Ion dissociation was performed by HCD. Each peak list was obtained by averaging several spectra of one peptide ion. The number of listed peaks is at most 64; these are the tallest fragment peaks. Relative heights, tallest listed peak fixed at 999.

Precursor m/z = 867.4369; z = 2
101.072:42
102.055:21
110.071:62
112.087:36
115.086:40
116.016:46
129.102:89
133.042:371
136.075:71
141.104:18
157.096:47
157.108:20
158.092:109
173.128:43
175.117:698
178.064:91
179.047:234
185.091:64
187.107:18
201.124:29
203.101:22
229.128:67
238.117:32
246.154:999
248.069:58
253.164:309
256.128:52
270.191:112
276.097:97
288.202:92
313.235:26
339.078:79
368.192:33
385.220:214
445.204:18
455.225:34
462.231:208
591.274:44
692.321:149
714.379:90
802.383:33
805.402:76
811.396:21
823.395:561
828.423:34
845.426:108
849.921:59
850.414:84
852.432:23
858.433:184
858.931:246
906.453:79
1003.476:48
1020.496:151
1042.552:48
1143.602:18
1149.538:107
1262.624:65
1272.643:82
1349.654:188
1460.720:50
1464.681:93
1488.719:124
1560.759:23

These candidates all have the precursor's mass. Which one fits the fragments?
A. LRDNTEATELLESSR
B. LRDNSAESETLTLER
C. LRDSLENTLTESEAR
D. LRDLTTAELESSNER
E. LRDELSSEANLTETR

Candidate C: LRDSLENTLTESEAR. The b and y ion matches total 6 for A, 5 for B, 20 for C, 5 for D and 7 for E.

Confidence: 99%
Peaks accounted for:
- y1, 175.117
- y2, 246.154
- y4, 462.231
- y5, 591.274
- y6, 692.321
- y7, 805.402
- y8, 906.453
- y9, 1020.496
- y10, 1149.538
- y11, 1262.624
- y12, 1349.654
- y13, 1464.681
- b2, 270.191
- b3, 385.220
- b6, 714.379
- b7, 828.423
- b9, 1042.552
- b10, 1143.602
- b11, 1272.643
- b13, 1488.719
- y1-H2O, 157.108
- y1-NH3, 158.092
- y2-NH3, 229.128
- y4-NH3, 445.204
- y9-NH3, 1003.476
- y14-NH3++, 802.383
- b2-NH3, 253.164
- b3-NH3, 368.192
- b4-NH3, 455.225
- b7-NH3, 811.396
- a13, 1460.720
- p-H2O++, 858.433
- p-NH3++, 858.931
- internal SL-CO, 173.128
- internal SL, 201.124
- imm. E, 102.055
- imm. R-NH3, 112.087